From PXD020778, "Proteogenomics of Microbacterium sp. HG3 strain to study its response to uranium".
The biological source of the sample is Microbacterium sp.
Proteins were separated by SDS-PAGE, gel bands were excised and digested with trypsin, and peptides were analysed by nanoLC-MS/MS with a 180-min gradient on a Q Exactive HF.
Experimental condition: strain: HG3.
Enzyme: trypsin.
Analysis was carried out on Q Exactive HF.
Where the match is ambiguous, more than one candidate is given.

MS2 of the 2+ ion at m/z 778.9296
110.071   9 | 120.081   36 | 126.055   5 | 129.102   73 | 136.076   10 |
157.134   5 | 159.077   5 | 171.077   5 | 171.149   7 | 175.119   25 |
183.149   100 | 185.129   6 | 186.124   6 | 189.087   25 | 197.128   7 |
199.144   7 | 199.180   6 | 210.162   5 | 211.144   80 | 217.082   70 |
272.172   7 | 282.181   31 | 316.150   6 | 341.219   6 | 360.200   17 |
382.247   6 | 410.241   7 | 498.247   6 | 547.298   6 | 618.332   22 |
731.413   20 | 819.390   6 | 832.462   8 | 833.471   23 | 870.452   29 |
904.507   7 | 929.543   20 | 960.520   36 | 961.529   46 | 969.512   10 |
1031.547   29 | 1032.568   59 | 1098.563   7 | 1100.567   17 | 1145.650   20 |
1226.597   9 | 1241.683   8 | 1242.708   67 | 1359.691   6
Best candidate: SEVPLAGATIAGFAPR
Confidence: firm, 99%
PTMs: none | Share of listed intensity explained: 32% | Observed mass: 1555.845 Da
Peak assignments:
120.081  imm. F
175.119  y1+
189.087  a2+
217.082  b2+
272.172  y2+
282.181  int. PLA
316.150  b3+
547.298  y5+
618.332  y6+
731.413  y7+
832.462  y8+
960.520  y10+
1031.547  y11+
1241.683  y13+